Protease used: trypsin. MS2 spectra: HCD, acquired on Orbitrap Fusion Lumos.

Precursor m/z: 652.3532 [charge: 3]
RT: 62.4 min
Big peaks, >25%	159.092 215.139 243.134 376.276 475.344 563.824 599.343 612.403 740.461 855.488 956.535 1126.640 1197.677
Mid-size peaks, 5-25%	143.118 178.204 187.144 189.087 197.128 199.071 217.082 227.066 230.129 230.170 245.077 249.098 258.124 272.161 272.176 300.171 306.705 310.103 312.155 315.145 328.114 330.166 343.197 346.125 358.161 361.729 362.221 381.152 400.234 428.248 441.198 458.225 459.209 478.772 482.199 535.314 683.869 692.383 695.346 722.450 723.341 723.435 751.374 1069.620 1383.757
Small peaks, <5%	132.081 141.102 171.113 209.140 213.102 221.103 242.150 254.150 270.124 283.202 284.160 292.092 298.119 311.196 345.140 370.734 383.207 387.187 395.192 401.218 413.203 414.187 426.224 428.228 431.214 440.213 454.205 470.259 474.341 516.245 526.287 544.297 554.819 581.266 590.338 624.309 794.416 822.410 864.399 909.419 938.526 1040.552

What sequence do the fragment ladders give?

Taking the precursor at m/z 652.3532 with its charge of 3+, we get a neutral mass of 1954.038 Da.

Here is the y series, read from the C-terminus and starting from water plus a proton (19.018):
y1 376.276: +357.258 = K(+229.16)
y2 475.344: +99.068 = V
y3 612.403: +137.059 = H
y4 740.461: +128.058 = Q
y5 855.488: +115.027 = D
y6 956.535: +101.047 = T
y7 1069.620: +113.085 = L/I
y8 1126.640: +57.020 = G
y9 1197.677: +71.037 = A
y10 1383.757: +186.080 = W
Beyond the last y ion, up to the whole peptide (MH+): 571.29 = an unassigned stretch

b series | from N-terminus | start H+ (1.007):
b2 243.134: +242.127 = a gap that could be E + L/I
b3 358.161: +115.027 = D
b4 459.209: +101.048 = T

From b 459.209, y 1383.757 and the neutral mass: 113.09 = L/I

Reading, N- to C-terminus: [242.127]DTLWAGLTDQHVK(tmt) (unresolved stretches are given as masses). L = Leu or Ile.

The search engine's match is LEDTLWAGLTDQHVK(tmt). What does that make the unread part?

Gap 242.127 -> LE (242.127)
Its calculated mass is 1954.036 Da, and the precursor gives 1954.038.

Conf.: 0.99
Peaks accounted for:
ion	m/z
y2	475.34
y1	376.28
y3	612.40
a2	215.14
y6	956.54
immonium W	159.09
b2	243.13
y9^2	599.34
y8	1126.64
y4	740.46
y8^2	563.82
y5	855.49
y9	1197.68
y4-NH3	723.44
int. EDT-H2O	328.11
int. DT	217.08
y6^2	478.77
y3^2	306.71
int. WAG	315.15
tag ion	230.17
b4-H2O	441.20
y4-NH3^2	362.22
y10^2	692.38
b3	358.16
y10-NH3^2	683.87
b4	459.21
int. EDT	346.13
int. WA	258.12
int. LW	300.17
int. ED-H2O	227.07
y7^2	535.31
y4-H2O	722.45
int. WA-CO	230.13
a3	330.17
y10	1383.76
int. ED	245.08
int. DQH	381.15
y7	1069.62
y5^2	428.25
int. LW-CO	272.18
int. LTDQ	458.23
int. GL-CO	143.12
int. DT-H2O	199.07
int. DT-CO	189.09
int. GLT	272.16
int. AGLT	343.20
int. TDQH	482.20
y6-NH3^2	470.26
int. AGL	242.15
int. GL	171.11
a4	431.21
y6-H2O	938.53
int. TDQ	345.14
int. DTLW	516.25
y9-H2O^2	590.34
y4^2	370.73
y8-H2O^2	554.82
int. GLTD	387.19
int. GLT-H2O	254.15
int. TLW-H2O	383.21
int. TLW	401.22
int. LWAG	428.23